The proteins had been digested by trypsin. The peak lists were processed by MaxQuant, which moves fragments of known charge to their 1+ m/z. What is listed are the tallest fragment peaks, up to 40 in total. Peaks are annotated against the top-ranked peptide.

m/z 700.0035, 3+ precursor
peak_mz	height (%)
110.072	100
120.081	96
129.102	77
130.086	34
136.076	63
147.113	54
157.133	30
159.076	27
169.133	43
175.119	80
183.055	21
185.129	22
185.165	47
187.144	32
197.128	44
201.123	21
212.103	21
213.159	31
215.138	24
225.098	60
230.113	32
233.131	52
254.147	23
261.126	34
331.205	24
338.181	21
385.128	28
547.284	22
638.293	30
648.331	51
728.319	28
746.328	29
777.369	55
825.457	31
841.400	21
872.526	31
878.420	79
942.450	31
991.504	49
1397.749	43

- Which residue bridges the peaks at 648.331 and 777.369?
  With a residue mass of 129.043, glutamate (E) matches the gap of 129.038.

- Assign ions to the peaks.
  175.119	y1
331.205	y3
547.284	y5
648.331	y6
777.369	y7
878.420	y8
991.504	y9
225.098	b2
385.128	b3
746.328	b6
728.319	b6-H2O
841.400	b7-H2O
942.450	b8-H2O
187.144	internal-TI-CO
197.128	internal-TI-H2O
215.138	internal-TI
233.131	internal-M(+15.99)L-CO
261.126	internal-M(+15.99)L
110.072	imm H
120.081	imm F

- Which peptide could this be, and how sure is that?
    SHC(+57.02)IFTITM(+15.99)LTETSEGVR 99%

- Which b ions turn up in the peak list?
  b2, b3 and b6.

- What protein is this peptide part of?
  Kinesin-like protein KIF20B isoform X1 (LOC118276358, A0A9R0EDD0, Spodoptera frugiperda), residues 321 to 338 (shared; other genes: 1).

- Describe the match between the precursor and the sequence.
  The theoretical value, m/z 700.0030, yields a relative error of +0.8 ppm.

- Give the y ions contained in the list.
  y1, y3, y5, y6, y7, y8 and y9.